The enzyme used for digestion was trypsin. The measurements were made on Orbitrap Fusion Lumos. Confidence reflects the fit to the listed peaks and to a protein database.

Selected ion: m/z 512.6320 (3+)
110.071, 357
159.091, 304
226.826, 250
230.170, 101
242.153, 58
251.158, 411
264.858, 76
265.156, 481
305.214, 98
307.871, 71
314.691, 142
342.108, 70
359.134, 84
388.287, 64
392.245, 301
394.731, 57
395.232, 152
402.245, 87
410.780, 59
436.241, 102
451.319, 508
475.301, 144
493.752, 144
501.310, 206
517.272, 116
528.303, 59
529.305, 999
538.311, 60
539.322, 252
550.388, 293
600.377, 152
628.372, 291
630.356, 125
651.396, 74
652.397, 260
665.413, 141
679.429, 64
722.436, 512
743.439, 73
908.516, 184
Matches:
1) [TMTpro]-SHVWGN[Deamidated]VK[TMTpro] [0.99]
Mods: a TMTpro tag on the N-terminus, deamidation on N6 and a TMTpro tag on K8
Formula: C58[13C]14H112N14[15N]4O18
Precursor mass error: -0.7 ppm
Matched intensity: 66%
Bond coverage: 7 of 7
Neutral mass: 1534.874 Da
Order not fixed by the main ion series: none
Marked peaks:
imm. H 110.07
imm. W 159.09
b2^2 265.16
tag ion 305.21
b3^2 314.69
internal WGN[Deamidated] 359.13
b1 392.25
b5^2 436.24
y1 451.32
b6^2 493.75
a2 501.31
b2 529.31
y2 550.39
a3 600.38
b3 628.37
y3 665.41
y4 722.44
y5 908.52